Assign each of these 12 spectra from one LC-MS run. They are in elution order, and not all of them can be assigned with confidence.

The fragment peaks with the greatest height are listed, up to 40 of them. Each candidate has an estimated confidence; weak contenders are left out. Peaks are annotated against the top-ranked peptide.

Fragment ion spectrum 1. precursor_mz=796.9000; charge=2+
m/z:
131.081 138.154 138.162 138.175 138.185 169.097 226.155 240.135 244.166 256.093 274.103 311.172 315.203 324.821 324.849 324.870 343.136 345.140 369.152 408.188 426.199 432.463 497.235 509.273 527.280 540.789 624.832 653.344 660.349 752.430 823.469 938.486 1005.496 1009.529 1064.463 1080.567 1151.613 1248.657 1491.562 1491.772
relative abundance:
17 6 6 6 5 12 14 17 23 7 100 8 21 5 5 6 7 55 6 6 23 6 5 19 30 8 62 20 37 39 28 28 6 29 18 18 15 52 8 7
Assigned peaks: 274.10 = b2; 624.83 = y13 2+; 345.14 = b3; 1248.66 = y13; 752.43 = y7; 660.35 = y14 2+; 527.28 = y5; 1009.53 = y10; 938.49 = y9; 823.47 = y8; 244.17 = y2; 426.20 = int. PAAAD; 315.20 = y3; 509.27 = y5-H2O; 1080.57 = y11; 240.14 = int. APA; 131.08 = a1; 1151.61 = y12; 226.16 = y2-H2O; 169.10 = int. AP; 311.17 = int. APAA; 540.79 = y11 2+; 256.09 = b2-H2O; 497.24 = int. PAAADA
Top hit: [+57.0215]-TDAPAAADAPKPDAPK
Certainty: 60%
Next best: TD[+57.0215]APAAADAPKPDAPK - 15%; something unlisted - 25%
Observed mass: 1591.785 Da

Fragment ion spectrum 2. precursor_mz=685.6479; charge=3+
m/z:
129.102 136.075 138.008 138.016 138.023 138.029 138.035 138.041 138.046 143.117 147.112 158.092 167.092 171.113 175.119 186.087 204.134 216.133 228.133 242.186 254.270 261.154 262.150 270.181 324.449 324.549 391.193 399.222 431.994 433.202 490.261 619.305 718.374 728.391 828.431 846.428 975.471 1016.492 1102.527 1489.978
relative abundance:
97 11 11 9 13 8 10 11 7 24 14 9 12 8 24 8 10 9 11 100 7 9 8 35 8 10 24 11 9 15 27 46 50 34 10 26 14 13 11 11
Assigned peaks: 718.37 = y6; 619.31 = y5; 490.26 = y4; 846.43 = y7; 391.19 = y3; 175.12 = y1; 975.47 = y8; 136.08 = imm Y; 158.09 = y1-NH3
Top hit: STQSYQGGEAAEQVEVTDR
Certainty: 90%
Monoisotopic mass: 2053.9189 Da; Precursor error: +1.5 ppm; Observed mass: 2053.922 Da; Stretches of unproven order: S1-A11, T17-D18

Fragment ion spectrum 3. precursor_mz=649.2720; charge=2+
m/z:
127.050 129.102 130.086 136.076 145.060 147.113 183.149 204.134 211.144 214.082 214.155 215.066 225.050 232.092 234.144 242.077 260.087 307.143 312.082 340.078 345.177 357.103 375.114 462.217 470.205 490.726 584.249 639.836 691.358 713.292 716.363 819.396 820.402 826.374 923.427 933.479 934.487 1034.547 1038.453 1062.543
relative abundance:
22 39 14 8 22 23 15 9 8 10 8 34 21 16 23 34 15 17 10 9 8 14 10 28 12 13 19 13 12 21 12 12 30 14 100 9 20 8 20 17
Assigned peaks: 923.43 = y7; 129.10 = y1-H2O; 242.08 = b2-H2O; 462.22 = y7 2+; 147.11 = y1; 145.06 = a1; 713.29 = y5; 1038.45 = y8; 584.25 = y4; 307.14 = y2; 232.09 = a2; 260.09 = b2; 183.15 = int. PL-CO; 130.09 = y1-NH3; 357.10 = b3-H2O; 826.37 = y6; 470.21 = y3; 375.11 = b3; 211.14 = int. PL; 136.08 = imm Y
Top hit: [+57.0215]-DSDPLENYC[+57.0215]K
Certainty: 60%
Next best: D[+57.0215]SDPLENYC[+57.0215]K - 10%; something unlisted - 30%
Observed mass: 1296.529 Da

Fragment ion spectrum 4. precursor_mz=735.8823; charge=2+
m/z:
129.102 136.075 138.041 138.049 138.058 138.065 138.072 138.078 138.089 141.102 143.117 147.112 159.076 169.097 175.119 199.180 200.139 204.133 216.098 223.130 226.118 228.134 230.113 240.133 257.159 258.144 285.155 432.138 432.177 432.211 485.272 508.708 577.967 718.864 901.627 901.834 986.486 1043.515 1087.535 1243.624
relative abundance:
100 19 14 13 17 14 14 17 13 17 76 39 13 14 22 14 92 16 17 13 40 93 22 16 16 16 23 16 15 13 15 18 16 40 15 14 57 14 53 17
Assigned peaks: 228.13 = b2; 200.14 = a2; 986.49 = y9; 1087.54 = y10; 285.16 = b3; 175.12 = y1; 1243.62 = y12; 257.16 = a3; 258.14 = int. GVT; 240.13 = int. GVT-H2O; 485.27 = b5
Top hit: NIGVTPSNDGEVIR
Certainty: 80%
Next best: something unlisted - 20%
Observed mass: 1469.750 Da

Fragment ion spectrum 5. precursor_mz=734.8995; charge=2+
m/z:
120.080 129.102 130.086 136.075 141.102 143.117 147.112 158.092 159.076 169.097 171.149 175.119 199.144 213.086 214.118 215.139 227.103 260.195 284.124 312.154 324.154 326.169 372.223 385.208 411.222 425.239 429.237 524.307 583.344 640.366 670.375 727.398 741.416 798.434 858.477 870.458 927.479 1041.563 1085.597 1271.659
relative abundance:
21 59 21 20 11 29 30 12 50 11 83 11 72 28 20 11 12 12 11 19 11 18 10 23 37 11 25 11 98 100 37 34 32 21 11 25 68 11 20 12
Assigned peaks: 640.37 = y5; 171.15 = a2; 199.14 = b2; 927.48 = y8; 129.10 = y1-H2O; 159.08 = int. AS; 411.22 = b4-H2O; 727.40 = y6; 147.11 = y1; 429.24 = b4; 798.43 = y7; 130.09 = y1-NH3; 260.20 = y2; 284.12 = int. PE[+57.0215]; 524.31 = b5-H2O; 215.14 = int. TI
Top hit: VVETIEASPPE[+57.0215]IK
Certainty: 40%
Next best: VVETIE[+57.0215]ASPPEIK - 30%; something unlisted - 30%
Observed mass: 1467.784 Da

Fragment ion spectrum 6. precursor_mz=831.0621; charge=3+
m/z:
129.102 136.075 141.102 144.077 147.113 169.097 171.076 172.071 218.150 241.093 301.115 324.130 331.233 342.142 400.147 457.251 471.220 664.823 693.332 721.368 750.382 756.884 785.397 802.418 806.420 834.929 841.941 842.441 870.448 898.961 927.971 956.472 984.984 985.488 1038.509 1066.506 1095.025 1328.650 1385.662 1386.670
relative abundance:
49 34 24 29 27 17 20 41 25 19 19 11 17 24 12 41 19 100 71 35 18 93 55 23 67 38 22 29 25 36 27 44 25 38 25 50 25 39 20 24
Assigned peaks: 664.82 = y13 2+; 756.88 = y15 2+; 806.42 = y16 2+; 1066.51 = y21 2+; 129.10 = y1-H2O; 956.47 = y19 2+; 172.07 = b2; 1328.65 = y13; 898.96 = y18 2+; 721.37 = y14 2+; 136.08 = imm Y; 842.44 = y17 2+ iso1; 144.08 = a2; 147.11 = y1; 218.15 = y2; 342.14 = b4-H2O; 141.10 = int. PA-CO; 841.94 = y17 2+; 301.12 = int. DNA; 241.09 = b3-H2O; 169.10 = int. PA; 331.23 = y3
Top hit: [+57.0215]-GGSTGYDNAVALPAGGRGDEEELAK
Certainty: 70%
Next best: something unlisted - 30%
Observed mass: 2490.164 Da

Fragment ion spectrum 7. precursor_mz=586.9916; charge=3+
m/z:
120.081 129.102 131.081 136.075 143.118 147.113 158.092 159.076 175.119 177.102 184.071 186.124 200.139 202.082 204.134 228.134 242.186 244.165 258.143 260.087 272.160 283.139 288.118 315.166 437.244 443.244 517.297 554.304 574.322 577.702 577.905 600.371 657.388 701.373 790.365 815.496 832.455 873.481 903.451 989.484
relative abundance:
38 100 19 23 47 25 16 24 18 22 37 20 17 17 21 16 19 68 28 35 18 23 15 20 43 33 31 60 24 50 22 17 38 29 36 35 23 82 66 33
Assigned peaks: 129.10 = y1-H2O; 657.39 = b6; 989.48 = y11; 517.30 = y5; 258.14 = y2-H2O; 147.11 = y1; 186.12 = b1
Top hit: [+57.0215]-KGVTTIIGGGDSVAAVEK
Certainty: 10%
Next best: KGVTTIIGGGD[+57.0215]SVAAVEK - 10%; KGVTTIIGGGDSVAAVE[+57.0215]K - 10%; K[+57.0215]GVTTIIGGGDSVAAVEK - 5%; something unlisted - 65%
Observed mass: 1757.953 Da

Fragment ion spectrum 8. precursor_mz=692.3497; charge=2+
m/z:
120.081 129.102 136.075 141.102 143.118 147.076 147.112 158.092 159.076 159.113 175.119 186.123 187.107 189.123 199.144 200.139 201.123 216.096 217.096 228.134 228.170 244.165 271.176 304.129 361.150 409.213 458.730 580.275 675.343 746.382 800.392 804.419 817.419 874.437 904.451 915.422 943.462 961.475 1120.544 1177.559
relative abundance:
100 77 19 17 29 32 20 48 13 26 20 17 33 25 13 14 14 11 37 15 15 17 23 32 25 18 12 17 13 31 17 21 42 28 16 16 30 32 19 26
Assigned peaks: 120.08 = imm F; 817.42 = b7; 961.48 = b9; 746.38 = b6; 943.46 = b9-H2O; 874.44 = b8; 1177.56 = b11-H2O; 189.12 = y2; 409.21 = b7 2+; 186.12 = b1; 800.39 = b7-NH3; 675.34 = b5; 216.10 = int. AGS
Top hit: [+57.0215]-KFVENAAGSFSVA
Certainty: 55%
Next best: KFVE[+57.0215]NAAGSFSVA - 25%; something unlisted - 20%
Observed mass: 1382.685 Da

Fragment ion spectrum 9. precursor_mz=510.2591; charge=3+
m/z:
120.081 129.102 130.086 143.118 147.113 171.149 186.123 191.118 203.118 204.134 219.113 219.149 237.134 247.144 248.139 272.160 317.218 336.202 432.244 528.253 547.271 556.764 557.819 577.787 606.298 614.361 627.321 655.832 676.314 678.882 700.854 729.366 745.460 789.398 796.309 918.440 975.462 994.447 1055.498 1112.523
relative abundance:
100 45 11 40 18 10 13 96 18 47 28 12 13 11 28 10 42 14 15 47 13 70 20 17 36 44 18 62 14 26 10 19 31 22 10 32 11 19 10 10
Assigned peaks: 120.08 = imm F; 191.12 = a2; 556.76 = y9 2+; 655.83 = y11 2+; 204.13 = y2; 129.10 = y1-H2O; 317.22 = y3; 606.30 = y10 2+; 918.44 = y8; 219.11 = b2; 789.40 = y7; 729.37 = y12 2+; 147.11 = y1; 432.24 = y4; 676.31 = y6; 186.12 = y2-H2O; 547.27 = y5; 219.15 = int. FV-CO; 130.09 = y1-NH3; 247.14 = int. FV; 1112.52 = y9
Top hit: AFVVH[+57.0215]ELEDDLGK
Certainty: 55%
Next best: AFVVHE[+57.0215]LEDDLGK - 10%; something unlisted - 35%
Observed mass: 1527.755 Da

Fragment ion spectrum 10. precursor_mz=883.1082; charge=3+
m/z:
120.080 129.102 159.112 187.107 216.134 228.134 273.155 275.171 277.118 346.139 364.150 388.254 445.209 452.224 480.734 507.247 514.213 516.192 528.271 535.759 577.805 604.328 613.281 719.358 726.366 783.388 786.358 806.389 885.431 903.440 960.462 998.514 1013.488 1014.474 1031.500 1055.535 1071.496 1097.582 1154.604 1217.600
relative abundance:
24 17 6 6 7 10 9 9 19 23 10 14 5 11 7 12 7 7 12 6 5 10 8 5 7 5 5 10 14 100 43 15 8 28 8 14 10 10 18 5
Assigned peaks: 903.44 = y9; 1014.47 = y10-NH3; 120.08 = imm F; 346.14 = int. FES-H2O; 277.12 = int. FE; 1154.60 = b11; 129.10 = y1-H2O; 998.51 = b9; 388.25 = y4; 885.43 = b8; 1055.54 = b10; 528.27 = b10 2+; 507.25 = y10-H2O 2+; 452.22 = y9 2+; 806.39 = y8; 604.33 = y6; 228.13 = int. VQ; 364.15 = int. FES; 275.17 = y3; 273.16 = b2; 613.28 = int. PETGEV; 1031.50 = y10; 1013.49 = y10-H2O; 516.19 = int. PSDTD; 514.21 = int. PETGE; 187.11 = int. SV; 159.11 = int. SV-CO; 719.36 = y7; 577.81 = b11 2+; 1217.60 = y12; 786.36 = b7
Top hit: [+57.0215]-SKPETGEVIGVFESVQPSDTDLGAK
Certainty: 30%
Next best: SKPE[+57.0215]TGEVIGVFESVQPSDTDLGAK - 20%; SKPETGE[+57.0215]VIGVFESVQPSDTDLGAK - 20%; something unlisted - 30%
Observed mass: 2646.303 Da

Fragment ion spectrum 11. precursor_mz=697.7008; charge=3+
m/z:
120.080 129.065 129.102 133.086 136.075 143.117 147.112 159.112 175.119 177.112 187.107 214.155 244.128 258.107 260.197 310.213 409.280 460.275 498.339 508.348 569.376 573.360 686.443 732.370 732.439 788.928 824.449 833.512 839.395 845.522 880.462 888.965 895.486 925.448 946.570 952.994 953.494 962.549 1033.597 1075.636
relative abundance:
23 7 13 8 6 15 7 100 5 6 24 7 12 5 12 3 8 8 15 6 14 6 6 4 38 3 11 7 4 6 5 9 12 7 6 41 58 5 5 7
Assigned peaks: 159.11 = a2; 953.49 = y17 2+ iso1; 952.99 = y17 2+; 187.11 = b2; 120.08 = imm F; 129.10 = y1-H2O; 260.20 = y2; 244.13 = b3; 824.45 = y14 2+; 888.97 = y15 2+; 460.28 = y4; 129.07 = int. GA; 1075.64 = y9; 833.51 = y7; 147.11 = y1; 573.36 = y5; 686.44 = y6; 962.55 = y8; 258.11 = int. GAE; 788.93 = y13 2+
Top hit: SVGAEADEEKLEFLLAELK
Certainty: 99%
Monoisotopic mass: 2090.0783 Da; Precursor error: +1.1 ppm; Observed mass: 2090.081 Da; Stretches of unproven order: S1-V2, D7-K10, A16-E17

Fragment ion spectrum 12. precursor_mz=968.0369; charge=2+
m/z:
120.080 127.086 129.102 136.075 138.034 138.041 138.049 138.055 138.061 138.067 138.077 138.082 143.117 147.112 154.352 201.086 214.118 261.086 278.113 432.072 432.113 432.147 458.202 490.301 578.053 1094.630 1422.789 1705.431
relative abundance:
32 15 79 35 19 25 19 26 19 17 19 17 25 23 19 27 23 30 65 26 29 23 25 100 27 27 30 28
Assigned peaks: 490.30 = y4; 129.10 = y1-H2O; 136.08 = imm Y; 120.08 = imm F; 1422.79 = y12; 1094.63 = y9; 201.09 = b2; 147.11 = y1
Top hit: EAVNVSLQNLLTYPFVK
Certainty: 75%
Next best: something unlisted - 25%
Observed mass: 1934.059 Da

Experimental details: Sample from Triticum aestivum. Wheat mutant RYNO3936 and its wild-type parent Tugela DN were subjected to water deficit stress and re-watering. Leaf proteomes were compared over time (day 0, 7, 14, 21) by iTRAQ LC-MS. Proteolysis: trypsin. Acquired on Orbitrap Fusion.